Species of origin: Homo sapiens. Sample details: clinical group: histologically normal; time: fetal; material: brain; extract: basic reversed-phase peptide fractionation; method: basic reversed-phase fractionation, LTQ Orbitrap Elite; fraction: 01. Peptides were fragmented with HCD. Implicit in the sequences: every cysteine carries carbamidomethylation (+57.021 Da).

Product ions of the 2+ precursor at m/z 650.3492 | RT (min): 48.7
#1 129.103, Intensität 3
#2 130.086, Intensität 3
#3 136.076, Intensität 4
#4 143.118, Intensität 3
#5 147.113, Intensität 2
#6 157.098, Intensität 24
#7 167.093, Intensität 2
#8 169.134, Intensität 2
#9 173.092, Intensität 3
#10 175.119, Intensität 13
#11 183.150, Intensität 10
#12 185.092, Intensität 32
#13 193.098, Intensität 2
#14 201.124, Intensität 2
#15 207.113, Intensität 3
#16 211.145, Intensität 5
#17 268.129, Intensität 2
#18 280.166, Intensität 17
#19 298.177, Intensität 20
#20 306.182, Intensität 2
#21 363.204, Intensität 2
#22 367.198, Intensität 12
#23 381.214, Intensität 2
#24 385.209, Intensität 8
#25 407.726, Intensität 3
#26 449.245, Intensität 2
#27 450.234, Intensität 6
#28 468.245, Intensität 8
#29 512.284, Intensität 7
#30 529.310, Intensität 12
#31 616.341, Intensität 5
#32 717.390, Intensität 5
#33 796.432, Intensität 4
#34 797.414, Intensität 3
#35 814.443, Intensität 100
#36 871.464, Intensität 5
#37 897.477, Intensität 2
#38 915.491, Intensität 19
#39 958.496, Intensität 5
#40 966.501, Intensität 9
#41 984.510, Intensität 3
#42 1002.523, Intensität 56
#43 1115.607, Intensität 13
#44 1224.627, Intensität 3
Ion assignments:
175.12: y1
529.31: y5
616.34: y6
717.39: y7
814.44: y8
407.73: y8^2+
915.49: y9
1002.52: y10
1115.61: y11
185.09: b2
298.18: b3
385.21: b4
512.28: y5-NH3
796.43: y8-H2O
797.41: y8-NH3
897.48: y9-H2O
449.25: y9-H2O^2+
984.51: y10-H2O
280.17: b3-H2O
367.20: b4-H2O
468.25: b5-H2O
157.10: a2
183.15: internal-PI-CO
201.12: internal-IS
211.15: internal-PI
Proposed peptide: SPISTPTSPGSLR, near certain
Chemical formula: C55H94N16O20 | Monoisotopic mass: 1298.6830 Da | Backbone bonds with an ion: 8 of 12 | Species: Homo sapiens